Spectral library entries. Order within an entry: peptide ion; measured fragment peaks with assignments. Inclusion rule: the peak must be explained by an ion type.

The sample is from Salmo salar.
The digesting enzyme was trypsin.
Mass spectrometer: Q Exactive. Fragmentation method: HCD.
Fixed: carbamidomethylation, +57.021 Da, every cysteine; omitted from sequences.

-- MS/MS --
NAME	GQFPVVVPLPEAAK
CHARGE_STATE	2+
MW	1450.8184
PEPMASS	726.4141
| Ion m/z | Relative intensity | label |
| :-: | :-: | :-: |
| 101.072 | 5 | immonium Q |
| 120.081 | 25 | immonium F |
| 129.103 | 12 | y1-H2O |
| 130.087 | 6 | y1-NH3 |
| 147.113 | 9 | y1 |
| 158.093 | 4 | a2 |
| 169.061 | 26 | b2-NH3 |
| 169.134 | 39 | internal PV-CO |
| 171.149 | 8 | internal VV-CO |
| 186.088 | 100 | b2 |
| 197.129 | 51 | internal PV |
| 199.144 | 5 | internal VV |
| 200.140 | 5 | y2-H2O |
| 211.145 | 4 | internal PL |
| 217.135 | 7 | internal FP-CO |
| 218.152 | 5 | y2 |
| 227.103 | 5 | internal PE |
| 245.129 | 8 | internal FP |
| 289.187 | 8 | y3 |
| 296.198 | 46 | internal PVV |
| 298.142 | 11 | internal PEA |
| 333.157 | 10 | b3 |
| 344.198 | 7 | internal FPV |
| 369.178 | 7 | internal PEAA |
| 395.265 | 14 | internal PVVV |
| 413.184 | 4 | b4-NH3 |
| 437.241 | 3 | internal PLPE |
| 443.264 | 5 | internal FPVV |
| 508.276 | 4 | internal PLPEA |
| 515.283 | 43 | y5 |
| 560.343 | 4 | y11 2+ |
| 579.315 | 7 | internal PLPEAA |
| 824.490 | 26 | y8 |
| 923.559 | 20 | y9 |
| 1022.626 | 8 | y10 |
| 1119.682 | 17 | y11 |
Conf.: 0.99

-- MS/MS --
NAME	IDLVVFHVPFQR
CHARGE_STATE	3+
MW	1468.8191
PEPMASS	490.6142
| Ion m/z | Relative intensity | label |
| :-: | :-: | :-: |
| 110.072 | 25 | immonium H |
| 120.081 | 12 | immonium F |
| 158.093 | 3 | y1-NH3 |
| 171.150 | 7 | internal VV-CO |
| 175.119 | 18 | y1 |
| 185.165 | 32 | internal LV-CO |
| 199.145 | 5 | internal VV |
| 201.124 | 55 | a2 |
| 209.140 | 12 | internal HV-CO |
| 213.160 | 28 | internal LV |
| 217.135 | 3 | internal PF-CO |
| 219.149 | 5 | internal VF-CO |
| 229.119 | 76 | b2 |
| 237.135 | 16 | internal HV |
| 245.128 | 2 | internal PF |
| 247.144 | 2 | internal VF |
| 257.140 | 5 | internal FH-CO |
| 274.153 | 4 | y4 2+ |
| 285.135 | 23 | internal FH |
| 286.149 | 6 | y2-NH3 |
| 303.179 | 4 | y2 |
| 312.228 | 5 | internal LVV |
| 328.187 | 29 | internal DLV |
| 342.202 | 5 | b3 |
| 373.186 | 5 | internal PFQ |
| 384.204 | 32 | internal VFH |
| 392.219 | 16 | y6 2+ |
| 427.256 | 6 | internal DLVV |
| 450.246 | 3 | y3 |
| 465.754 | 10 | y7 2+ |
| 483.274 | 9 | internal VVFH |
| 515.285 | 8 | y8 2+ |
| 530.273 | 10 | y4-NH3 |
| 547.299 | 100 | y4 |
| 564.819 | 7 | y9 2+ |
| 621.358 | 3 | y10 2+ |
| 629.346 | 4 | y5-NH3 |
| 646.369 | 40 | y5 |
| 678.876 | 5 | y11 2+ |
| 766.405 | 7 | y6-NH3 |
| 783.427 | 33 | y6 |
| 930.496 | 27 | y7 |
| 1029.565 | 15 | y8 |
Conf.: 0.99